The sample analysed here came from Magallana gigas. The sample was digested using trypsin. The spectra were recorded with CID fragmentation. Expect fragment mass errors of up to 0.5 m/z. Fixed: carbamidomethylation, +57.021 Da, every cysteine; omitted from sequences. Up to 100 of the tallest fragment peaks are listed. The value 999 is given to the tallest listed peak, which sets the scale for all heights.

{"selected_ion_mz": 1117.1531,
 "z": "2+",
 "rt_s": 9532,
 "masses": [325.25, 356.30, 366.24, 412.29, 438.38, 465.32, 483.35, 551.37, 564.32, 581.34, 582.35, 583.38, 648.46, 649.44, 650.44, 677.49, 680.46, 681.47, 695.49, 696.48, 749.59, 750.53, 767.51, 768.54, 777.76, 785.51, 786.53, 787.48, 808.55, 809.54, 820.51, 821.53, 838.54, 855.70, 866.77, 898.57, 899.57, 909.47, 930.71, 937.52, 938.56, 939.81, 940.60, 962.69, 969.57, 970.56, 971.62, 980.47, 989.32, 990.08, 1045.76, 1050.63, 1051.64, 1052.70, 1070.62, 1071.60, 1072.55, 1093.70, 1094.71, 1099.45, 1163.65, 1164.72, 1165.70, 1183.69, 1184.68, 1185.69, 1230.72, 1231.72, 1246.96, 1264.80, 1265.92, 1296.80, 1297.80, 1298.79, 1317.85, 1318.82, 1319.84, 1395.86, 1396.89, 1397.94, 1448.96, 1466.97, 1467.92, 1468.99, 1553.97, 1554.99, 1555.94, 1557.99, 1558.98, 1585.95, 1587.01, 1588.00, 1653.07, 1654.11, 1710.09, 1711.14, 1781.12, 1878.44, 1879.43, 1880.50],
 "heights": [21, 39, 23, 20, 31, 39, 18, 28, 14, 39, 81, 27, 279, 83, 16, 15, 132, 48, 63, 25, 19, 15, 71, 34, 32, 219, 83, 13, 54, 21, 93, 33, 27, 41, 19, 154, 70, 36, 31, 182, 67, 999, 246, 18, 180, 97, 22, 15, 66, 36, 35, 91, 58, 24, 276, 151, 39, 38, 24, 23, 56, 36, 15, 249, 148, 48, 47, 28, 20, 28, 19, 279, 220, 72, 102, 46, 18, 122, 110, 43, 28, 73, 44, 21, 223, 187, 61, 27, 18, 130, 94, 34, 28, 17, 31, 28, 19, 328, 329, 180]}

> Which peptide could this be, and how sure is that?
(ac)-TLVPAGVSAVIITALHPLGYAK - secure, 99%

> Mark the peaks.
- y4, 438.38
- y5, 551.37
- y6, 648.46
- y7, 785.51
- y8, 898.57
- y9, 969.57
- y10, 1070.62
- y11, 1183.69
- y12, 1296.80
- y13, 1395.86
- y14, 1466.97
- y15, 1553.97
- y16, 1653.07
- y17, 1710.09
- y17^2, 855.70
- y18, 1781.12
- y19^2, 939.81
- y20^2, 989.32
- y21^2, 1045.76
- b3, 356.30
- b6, 581.34
- b7, 680.46
- b8, 767.51
- b9, 838.54
- b10, 937.52
- b11, 1050.63
- b12, 1163.65
- b13, 1264.80
- b16, 1585.95
- b9-H2O, 820.51
- b14-H2O, 1317.85
- a16, 1557.99
- y6 13C, 649.44
- b7 13C, 681.47
- y7 13C, 786.53
- b9-H2O 13C, 821.53
- y8 13C, 899.57
- b10 13C, 938.56
- y9 13C, 970.56
- b11 13C, 1051.64
- y10 13C, 1071.60
- b12 13C, 1164.72
- y11 13C, 1184.68
- b13 13C, 1265.92
- y12 13C, 1297.80
- y13 13C, 1396.89
- y14 13C, 1467.92
- y15 13C, 1554.99
- b16 13C, 1587.01
- y16 13C, 1654.11
- y17 13C, 1711.14

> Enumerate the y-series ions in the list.
y4, y5, y6, y7, y8, y9, y10, y11, y12, y13, y14, y15, y16, y17, y18, y19, y20 and y21.

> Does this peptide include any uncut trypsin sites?
Zero missed sites.

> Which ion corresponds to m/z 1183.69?
Peak at m/z 1183.69, assigned y11: the last 11 residues (ITALHPLGYAK), charge 1+.